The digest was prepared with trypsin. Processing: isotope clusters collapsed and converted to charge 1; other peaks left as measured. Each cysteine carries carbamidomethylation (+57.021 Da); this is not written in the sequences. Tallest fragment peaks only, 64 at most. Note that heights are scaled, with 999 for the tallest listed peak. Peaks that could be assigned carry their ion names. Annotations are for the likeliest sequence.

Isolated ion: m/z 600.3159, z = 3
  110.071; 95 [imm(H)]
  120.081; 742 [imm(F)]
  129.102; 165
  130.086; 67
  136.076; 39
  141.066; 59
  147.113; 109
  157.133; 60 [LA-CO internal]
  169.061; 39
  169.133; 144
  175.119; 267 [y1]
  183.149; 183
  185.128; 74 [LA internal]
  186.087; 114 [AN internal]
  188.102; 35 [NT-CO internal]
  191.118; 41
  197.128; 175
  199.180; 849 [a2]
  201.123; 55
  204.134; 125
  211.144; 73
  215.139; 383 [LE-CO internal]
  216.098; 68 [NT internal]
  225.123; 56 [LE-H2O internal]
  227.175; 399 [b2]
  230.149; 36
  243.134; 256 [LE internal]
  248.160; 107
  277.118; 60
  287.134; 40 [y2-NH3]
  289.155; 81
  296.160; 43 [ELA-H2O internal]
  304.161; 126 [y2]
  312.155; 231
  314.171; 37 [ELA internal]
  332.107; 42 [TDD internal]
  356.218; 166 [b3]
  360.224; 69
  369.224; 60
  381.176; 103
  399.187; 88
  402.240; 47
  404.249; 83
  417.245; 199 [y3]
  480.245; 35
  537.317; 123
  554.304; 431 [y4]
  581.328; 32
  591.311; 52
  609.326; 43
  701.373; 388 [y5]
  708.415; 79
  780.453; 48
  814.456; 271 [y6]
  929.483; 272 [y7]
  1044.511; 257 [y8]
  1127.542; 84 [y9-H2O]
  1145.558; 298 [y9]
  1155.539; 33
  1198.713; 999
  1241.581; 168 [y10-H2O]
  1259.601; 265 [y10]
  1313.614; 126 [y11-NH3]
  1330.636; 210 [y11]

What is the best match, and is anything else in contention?
1. LLELANTDDLFHLER - 99%

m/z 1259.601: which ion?
The peak at m/z 1259.601 is y10: the last 10 residues (NTDDLFHLER), charge 1+.

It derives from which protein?
Eukaryotic translation initiation factor 3 subunit A (LOC118274470, A0A9R0DT39, Spodoptera frugiperda), residues 455 to 469 (shared; other genes: 1).